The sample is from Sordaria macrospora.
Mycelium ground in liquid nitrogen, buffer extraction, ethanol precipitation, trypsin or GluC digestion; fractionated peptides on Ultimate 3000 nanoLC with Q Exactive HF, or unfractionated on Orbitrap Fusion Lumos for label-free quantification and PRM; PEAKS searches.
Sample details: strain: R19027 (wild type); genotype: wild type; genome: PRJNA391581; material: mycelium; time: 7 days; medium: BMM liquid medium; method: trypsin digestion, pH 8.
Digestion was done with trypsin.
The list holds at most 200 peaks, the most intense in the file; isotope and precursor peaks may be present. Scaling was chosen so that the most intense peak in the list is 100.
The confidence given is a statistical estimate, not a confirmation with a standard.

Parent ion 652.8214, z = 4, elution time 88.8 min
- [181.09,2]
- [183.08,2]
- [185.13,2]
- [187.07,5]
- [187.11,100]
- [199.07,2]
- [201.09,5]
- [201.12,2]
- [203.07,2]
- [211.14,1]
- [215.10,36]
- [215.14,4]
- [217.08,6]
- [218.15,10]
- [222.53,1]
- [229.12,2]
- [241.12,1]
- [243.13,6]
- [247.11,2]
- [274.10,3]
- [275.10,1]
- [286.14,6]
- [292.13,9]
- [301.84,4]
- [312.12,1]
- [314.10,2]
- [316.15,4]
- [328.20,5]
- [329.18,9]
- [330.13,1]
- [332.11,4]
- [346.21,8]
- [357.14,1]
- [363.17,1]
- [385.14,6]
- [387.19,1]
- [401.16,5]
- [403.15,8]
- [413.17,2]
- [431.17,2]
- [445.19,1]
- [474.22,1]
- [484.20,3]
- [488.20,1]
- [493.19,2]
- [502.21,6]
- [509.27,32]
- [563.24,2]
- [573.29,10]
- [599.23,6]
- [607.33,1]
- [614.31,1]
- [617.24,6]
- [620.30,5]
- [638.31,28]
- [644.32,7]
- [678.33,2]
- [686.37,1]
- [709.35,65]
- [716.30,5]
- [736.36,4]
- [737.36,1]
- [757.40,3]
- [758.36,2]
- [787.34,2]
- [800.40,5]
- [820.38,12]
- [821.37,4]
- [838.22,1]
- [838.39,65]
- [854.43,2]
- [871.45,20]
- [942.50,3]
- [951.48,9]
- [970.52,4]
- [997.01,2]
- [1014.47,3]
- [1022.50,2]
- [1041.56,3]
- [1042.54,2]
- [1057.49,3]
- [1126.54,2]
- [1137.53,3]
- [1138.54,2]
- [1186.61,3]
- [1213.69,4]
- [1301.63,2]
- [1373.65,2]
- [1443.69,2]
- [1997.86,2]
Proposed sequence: DVADSEVANLKESLDALEAEYQAK
Match probability: 0.99
Modifications: none
Precursor mass error: +0.5 ppm
Backbone bonds with an ion: 18 of 23
Explained peaks: a2 (187.11), y7 (838.39), y6 (709.35), b2 (215.10), y4 (509.27), y5 (638.31), y7-H2O (820.38), y2 (218.15), y8 (951.48), y3-NH3 (329.18), int YQ (292.13), y3 (346.21), int LE (243.13), int SE (217.08), b6 (617.24), b3 (286.14), b6-H2O (599.23), y3-H2O (328.20), int EA (201.09), b7 (716.30), y5-H2O (620.30), int AD (187.07), b4 (401.16), int DSE (332.11), y7-NH3 (821.37), int SEV (316.15), b14++ (736.36), int LE-CO (215.14), b10 (1014.47), int ADS (274.10), y10 (1137.53), int EV (229.12), int DSE-H2O (314.10), int EA-H2O (183.08), y9 (1022.50), y2-NH3 (201.12), int SE-H2O (199.07), b8 (787.34), int DS (203.07), y15++ (854.43), int AL (185.13), int EAEY (493.19), int ESLD (445.19), b5 (488.20), int YQA (363.17), int EAE-H2O (312.12), int EAE (330.13), int SEVA (387.19)